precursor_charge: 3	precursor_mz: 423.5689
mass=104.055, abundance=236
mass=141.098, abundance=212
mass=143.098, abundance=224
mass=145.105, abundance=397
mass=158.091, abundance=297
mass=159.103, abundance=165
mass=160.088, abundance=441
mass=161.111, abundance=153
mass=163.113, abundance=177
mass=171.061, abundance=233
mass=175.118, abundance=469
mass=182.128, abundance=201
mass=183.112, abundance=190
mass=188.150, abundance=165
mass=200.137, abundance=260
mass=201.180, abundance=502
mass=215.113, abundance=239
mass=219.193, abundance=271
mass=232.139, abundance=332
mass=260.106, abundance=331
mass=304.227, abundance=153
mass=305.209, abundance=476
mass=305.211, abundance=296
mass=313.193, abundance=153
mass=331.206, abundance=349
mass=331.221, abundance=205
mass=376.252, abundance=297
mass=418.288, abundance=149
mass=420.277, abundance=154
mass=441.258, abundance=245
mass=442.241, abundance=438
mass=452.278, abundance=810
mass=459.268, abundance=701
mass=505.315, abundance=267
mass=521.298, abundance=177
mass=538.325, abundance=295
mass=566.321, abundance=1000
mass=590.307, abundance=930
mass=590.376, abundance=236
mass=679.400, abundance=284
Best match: (itraq8)-FNLMQVGR
Certainty: probable
Next best: -
Mods: an iTRAQ 8-plex tag on the N-terminus
Chemical formula: C49[13C]7H93N16[15N]O14S
Calculated mass: 1267.7014 Da
Error: -13.0 ppm
Backbone bonds with an ion: 7 of 7
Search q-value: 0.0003
Protein: GTPase-activating protein and VPS9 domain-containing protein 1 (Gapvd1, Q6PAR5)
Residues: 339-346
Taxon: Mus musculus
Order taken from the database: none
Peak annotations:
mass=104.055, abundance=236, ann=immonium M
mass=141.098, abundance=212, ann=?
mass=143.098, abundance=224, ann=?
mass=145.105, abundance=397, ann=?
mass=158.091, abundance=297, ann=y1-NH3
mass=159.103, abundance=165, ann=?
mass=160.088, abundance=441, ann=?
mass=161.111, abundance=153, ann=?
mass=163.113, abundance=177, ann=?
mass=171.061, abundance=233, ann=?
mass=175.118, abundance=469, ann=y1
mass=182.128, abundance=201, ann=?
mass=183.112, abundance=190, ann=?
mass=188.150, abundance=165, ann=?
mass=200.137, abundance=260, ann=?
mass=201.180, abundance=502, ann=?
mass=215.113, abundance=239, ann=y2-NH3
mass=219.193, abundance=271, ann=?
mass=232.139, abundance=332, ann=y2
mass=260.106, abundance=331, ann=int MQ
mass=304.227, abundance=153, ann=?
mass=305.209, abundance=476, ann=?
mass=305.211, abundance=296, ann=tag ion
mass=313.193, abundance=153, ann=?
mass=331.206, abundance=349, ann=y3
mass=331.221, abundance=205, ann=?
mass=376.252, abundance=297, ann=?
mass=418.288, abundance=149, ann=?
mass=420.277, abundance=154, ann=?
mass=441.258, abundance=245, ann=y4-H2O
mass=442.241, abundance=438, ann=y4-NH3
mass=452.278, abundance=810, ann=b1
mass=459.268, abundance=701, ann=y4
mass=505.315, abundance=267, ann=?
mass=521.298, abundance=177, ann=?
mass=538.325, abundance=295, ann=a2
mass=566.321, abundance=1000, ann=b2
mass=590.307, abundance=930, ann=y5
mass=590.376, abundance=236, ann=?
mass=679.400, abundance=284, ann=b3

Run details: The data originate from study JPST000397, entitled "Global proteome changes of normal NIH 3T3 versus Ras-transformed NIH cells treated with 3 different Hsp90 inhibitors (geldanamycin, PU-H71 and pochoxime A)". This one is from Mus musculus. Experimental condition: material: cultured fibroblast cells; time: 24 h treatment; medium: DMEM with 10% fetal bovine serum; mixed in run: normal NIH-3T3 and Ras-transformed NIH-3T3 cells treated with vehicle (DMSO), geldanamycin, PU-H71 or pochoxime A. Proteins were proteolysed with trypsin. The experiment used TripleTOF 5600 as its mass spectrometer.